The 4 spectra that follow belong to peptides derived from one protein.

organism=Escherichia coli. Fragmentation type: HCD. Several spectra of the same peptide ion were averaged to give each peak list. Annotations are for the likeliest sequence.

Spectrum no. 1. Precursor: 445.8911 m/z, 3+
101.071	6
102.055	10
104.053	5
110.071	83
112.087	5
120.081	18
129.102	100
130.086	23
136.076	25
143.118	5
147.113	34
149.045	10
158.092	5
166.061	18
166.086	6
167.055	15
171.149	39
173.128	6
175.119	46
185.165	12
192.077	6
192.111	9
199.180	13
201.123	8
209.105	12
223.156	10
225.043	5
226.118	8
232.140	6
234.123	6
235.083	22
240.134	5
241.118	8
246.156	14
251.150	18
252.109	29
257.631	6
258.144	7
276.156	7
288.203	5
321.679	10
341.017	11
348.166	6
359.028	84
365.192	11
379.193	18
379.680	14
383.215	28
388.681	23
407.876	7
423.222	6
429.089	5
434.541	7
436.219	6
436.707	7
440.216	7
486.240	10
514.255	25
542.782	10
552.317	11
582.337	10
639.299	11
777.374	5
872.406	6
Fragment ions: 175.119 is y1 +R; 246.156 is y2 +A; 383.215 is y3 +H; 192.111 is y3 2+; 514.255 is y4 +M; 257.631 is y4 2+; 321.679 is y5 2+ +K; 379.193 is y6 2+ +D; 872.406 is y7 +D; 436.707 is y7 2+; 486.240 is y8 2+ +V; 542.782 is y9 2+ +L; 407.876 is y10 3+ +H; 252.109 is b2 +NH; 365.192 is b3 +L; 158.092 is y1-NH3; 235.083 is b2-NH3; 348.166 is b3-NH3; 440.216 is precursor-NH3 3+; 104.053 is immonium M; 110.071 is immonium H; 112.087 is immonium R-NH3
Possible peptides:
1. NHLVDDKMHAR - 0.99

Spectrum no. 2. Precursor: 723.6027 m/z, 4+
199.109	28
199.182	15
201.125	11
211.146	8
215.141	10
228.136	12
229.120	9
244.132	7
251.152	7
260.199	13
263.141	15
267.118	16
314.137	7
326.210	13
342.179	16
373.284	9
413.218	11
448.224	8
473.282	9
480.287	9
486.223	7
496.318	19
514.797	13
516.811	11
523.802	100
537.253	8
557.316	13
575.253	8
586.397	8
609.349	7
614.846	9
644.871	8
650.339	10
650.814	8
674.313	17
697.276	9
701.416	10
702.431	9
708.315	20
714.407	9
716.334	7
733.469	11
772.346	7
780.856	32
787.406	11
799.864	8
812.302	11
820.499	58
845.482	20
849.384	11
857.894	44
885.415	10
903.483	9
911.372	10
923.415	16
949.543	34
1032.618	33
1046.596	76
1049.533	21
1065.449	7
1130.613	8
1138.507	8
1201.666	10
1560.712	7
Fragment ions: 260.199 is y2 +LK; 373.284 is y3 +L; 586.397 is y5 +NV; 733.469 is y6 +F; 820.499 is y7 +S; 949.543 is y8 +E; 1046.596 is y9 +P; 523.802 is y9 2+; 537.253 is b4; 650.339 is b5 +I; 650.814 is b11 2+; 716.334 is b12 2+ +M; 1560.712 is b13 +E; 780.856 is b13 2+; 857.894 is b15 2+ +PG; 923.415 is b16 2+ +M; 514.797 is y9-H2O 2+; 772.346 is b13-NH3 2+; 849.384 is b15-NH3 2+; 267.118 is a2; 228.136 is internal NI; 314.137 is internal PES; 448.224 is internal SFNV; 575.253 is internal PESFN; 674.313 is internal PESFNV
Possible peptides:
1. MYKNIVDGNHQMEPGMPESFNVLLK - 0.99

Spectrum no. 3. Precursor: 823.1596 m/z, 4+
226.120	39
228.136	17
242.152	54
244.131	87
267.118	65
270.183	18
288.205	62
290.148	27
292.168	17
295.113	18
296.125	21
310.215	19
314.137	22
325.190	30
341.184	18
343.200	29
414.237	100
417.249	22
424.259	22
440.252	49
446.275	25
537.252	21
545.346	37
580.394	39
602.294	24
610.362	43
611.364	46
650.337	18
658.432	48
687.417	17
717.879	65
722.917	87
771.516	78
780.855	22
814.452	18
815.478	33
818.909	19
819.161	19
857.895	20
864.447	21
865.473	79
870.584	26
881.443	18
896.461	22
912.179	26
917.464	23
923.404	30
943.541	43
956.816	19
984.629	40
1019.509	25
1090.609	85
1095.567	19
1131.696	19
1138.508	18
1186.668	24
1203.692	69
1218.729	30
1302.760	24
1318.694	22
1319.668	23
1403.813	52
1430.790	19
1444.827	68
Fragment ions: 288.205 is y2 +IR; 417.249 is y3 +E; 545.346 is y4 +K; 658.432 is y5 +L; 771.516 is y6 +L; 870.584 is y7 +V; 984.629 is y8 +N; 1131.696 is y9 +F; 1218.729 is y10 +S; 1444.827 is y12 +PE; 722.917 is y12 2+; 865.473 is y15 2+ +PGM; 295.113 is b2 +MY; 537.252 is b4 +KN; 650.337 is b5 +I; 780.855 is b13 2+; 857.895 is b15 2+ +PG; 267.118 is a2; 818.909 is precursor-NH3 4+; 296.125 is internal PES-H2O; 314.137 is internal PES; 819.161 is precursor-NH3 4+ isotope
Possible peptides:
1. MYKNIVDGNHQMEPGMPESFNVLLKEIR - 0.99

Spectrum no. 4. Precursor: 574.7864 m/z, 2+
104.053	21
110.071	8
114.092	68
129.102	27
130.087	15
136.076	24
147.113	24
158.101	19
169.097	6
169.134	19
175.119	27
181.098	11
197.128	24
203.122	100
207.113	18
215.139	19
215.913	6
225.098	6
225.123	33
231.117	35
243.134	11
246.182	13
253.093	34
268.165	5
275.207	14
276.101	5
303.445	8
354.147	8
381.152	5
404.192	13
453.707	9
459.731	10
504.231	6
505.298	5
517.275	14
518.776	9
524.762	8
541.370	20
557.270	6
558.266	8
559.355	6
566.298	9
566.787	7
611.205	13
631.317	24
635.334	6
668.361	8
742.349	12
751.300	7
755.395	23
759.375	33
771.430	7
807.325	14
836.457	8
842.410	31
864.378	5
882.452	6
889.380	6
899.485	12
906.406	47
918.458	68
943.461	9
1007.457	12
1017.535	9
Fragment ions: 147.113 is y1 +K; 275.207 is y2 +K; 505.298 is y4 +TE; 668.361 is y5 +Y; 755.395 is y6 +S; 918.458 is y7 +Y; 459.731 is y7 2+; 1017.535 is y8 +V; 231.117 is b2 +MV; 129.102 is y1-H2O; 130.087 is y1-NH3; 203.122 is a2; 104.053 is immonium M; 136.076 is immonium Y
Possible peptides:
1. MVYSYTEKK - 0.99

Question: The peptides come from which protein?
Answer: DNA-directed RNA polymerase subunit beta (rpoB, P0A8V2).

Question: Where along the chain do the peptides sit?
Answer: MVYSYTEKK (1-9), NHLVDDKMHAR (1236-1246), MYKNIVDGNHQMEPGMPESFNVLLK (1304-1328), MYKNIVDGNHQMEPGMPESFNVLLKEIR (1304-1331).

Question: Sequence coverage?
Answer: Out of 1342 residues, 48; that is 4%.